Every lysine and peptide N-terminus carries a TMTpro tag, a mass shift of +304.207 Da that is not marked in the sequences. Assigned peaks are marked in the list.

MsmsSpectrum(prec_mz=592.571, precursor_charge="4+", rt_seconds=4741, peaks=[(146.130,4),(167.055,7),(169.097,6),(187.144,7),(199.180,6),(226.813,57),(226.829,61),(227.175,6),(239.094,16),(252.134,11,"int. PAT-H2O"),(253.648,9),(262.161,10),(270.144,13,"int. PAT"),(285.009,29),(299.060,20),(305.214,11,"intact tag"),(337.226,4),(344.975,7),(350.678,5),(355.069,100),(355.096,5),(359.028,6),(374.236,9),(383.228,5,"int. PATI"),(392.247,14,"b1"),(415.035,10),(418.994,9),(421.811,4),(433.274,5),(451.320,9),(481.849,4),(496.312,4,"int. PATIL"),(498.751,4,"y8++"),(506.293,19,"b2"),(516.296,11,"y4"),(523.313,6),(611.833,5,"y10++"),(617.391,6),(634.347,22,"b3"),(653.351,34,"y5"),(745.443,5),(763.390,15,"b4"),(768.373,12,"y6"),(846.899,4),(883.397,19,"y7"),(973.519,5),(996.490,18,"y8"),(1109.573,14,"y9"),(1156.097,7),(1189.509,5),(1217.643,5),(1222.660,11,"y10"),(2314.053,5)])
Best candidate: SNQEPATILLIDDHPMLR
Conf.: confident
Monoisotopic mass: 2366.2589 Da
Explained intensity: 35%
Backbone bonds with an ion: 11 of 17
Order not fixed by the main ion series: P5-I8, P15-R18

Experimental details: Protein cleavage by trypsin. Instrument used: Orbitrap Fusion Lumos.